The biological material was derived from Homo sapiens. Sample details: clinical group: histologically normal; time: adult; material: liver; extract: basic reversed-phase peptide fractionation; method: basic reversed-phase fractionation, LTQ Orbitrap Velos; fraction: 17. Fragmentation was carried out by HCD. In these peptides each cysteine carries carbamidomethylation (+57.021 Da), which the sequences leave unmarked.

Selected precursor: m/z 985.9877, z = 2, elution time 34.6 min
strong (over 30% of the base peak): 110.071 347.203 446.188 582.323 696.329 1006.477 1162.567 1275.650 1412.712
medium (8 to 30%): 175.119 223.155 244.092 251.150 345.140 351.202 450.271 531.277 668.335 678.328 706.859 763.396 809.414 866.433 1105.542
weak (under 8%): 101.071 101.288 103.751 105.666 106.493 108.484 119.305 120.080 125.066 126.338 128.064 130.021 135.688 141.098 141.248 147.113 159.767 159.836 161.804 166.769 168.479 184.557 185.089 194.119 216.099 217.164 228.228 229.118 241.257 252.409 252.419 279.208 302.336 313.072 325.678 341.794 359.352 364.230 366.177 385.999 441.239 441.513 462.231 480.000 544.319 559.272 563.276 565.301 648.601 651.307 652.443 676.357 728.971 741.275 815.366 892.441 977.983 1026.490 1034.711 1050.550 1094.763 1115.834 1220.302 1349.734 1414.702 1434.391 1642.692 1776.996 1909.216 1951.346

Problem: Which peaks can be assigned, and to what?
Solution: 175.119 y1 +R, 347.203 y3 +TA, 462.231 y4 +D, 563.276 y5 +T, 676.357 y6 +L, 763.396 y7 +S, 892.441 y8 +E, 1006.477 y9 +N, 1105.542 y10 +V, 1162.567 y11 +G, 1275.650 y12 +L, 1412.712 y13 +H, 706.859 y13²⁺, 446.188 b4, 559.272 b5 +I, 696.329 b6 +H, 809.414 b7 +L, 866.433 b8 +G, 185.089 b2-H2O, 531.277 a5, 668.335 a6, 216.099 internal QD-CO, 223.155 internal IH-CO, 229.118 internal DI, 244.092 internal QD, 251.150 internal IH, 345.140 internal TQD, 364.230 internal IHL, 366.177 internal DIH, 101.071 imm(Q), 110.071 imm(H)

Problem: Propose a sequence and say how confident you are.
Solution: TTQDIHLGVNESLTDTAR
Confidence in the match: near certain, 99%

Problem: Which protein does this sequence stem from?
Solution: Ornithine transcarbamylase, mitochondrial (OTC, P00480), residues 112 to 129.